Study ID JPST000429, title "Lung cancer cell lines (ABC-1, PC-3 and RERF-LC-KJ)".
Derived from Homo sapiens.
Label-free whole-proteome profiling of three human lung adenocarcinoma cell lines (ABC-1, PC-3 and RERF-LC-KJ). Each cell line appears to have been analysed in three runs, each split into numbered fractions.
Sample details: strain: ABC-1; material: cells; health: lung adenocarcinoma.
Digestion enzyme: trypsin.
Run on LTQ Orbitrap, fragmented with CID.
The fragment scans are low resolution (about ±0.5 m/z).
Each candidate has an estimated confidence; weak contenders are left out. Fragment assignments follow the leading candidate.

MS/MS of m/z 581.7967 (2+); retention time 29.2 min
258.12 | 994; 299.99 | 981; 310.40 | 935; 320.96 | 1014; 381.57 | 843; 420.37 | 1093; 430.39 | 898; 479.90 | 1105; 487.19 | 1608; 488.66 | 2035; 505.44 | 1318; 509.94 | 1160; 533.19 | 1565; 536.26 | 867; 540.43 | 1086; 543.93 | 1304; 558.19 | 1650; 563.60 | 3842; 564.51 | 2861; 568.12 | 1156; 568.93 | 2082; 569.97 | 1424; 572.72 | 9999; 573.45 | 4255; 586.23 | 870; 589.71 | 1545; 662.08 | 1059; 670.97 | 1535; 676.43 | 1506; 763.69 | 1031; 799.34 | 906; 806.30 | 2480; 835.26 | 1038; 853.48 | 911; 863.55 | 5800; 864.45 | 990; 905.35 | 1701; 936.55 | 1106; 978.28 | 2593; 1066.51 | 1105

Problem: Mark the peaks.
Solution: {"y7+": 806.30, "y8+ +G": 863.55, "y9+ +D": 978.28, "y10++ +S": 533.19, "b3+ +PSD": 299.99, "b9+": 853.48, "b9-H2O+": 835.26, "precursor-H2O++": 572.72, "y8+ iso1": 864.45}

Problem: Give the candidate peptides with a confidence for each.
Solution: PSDGPSQIAYK, probability 0.98

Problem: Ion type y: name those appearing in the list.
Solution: y7, y8, y9 and y10.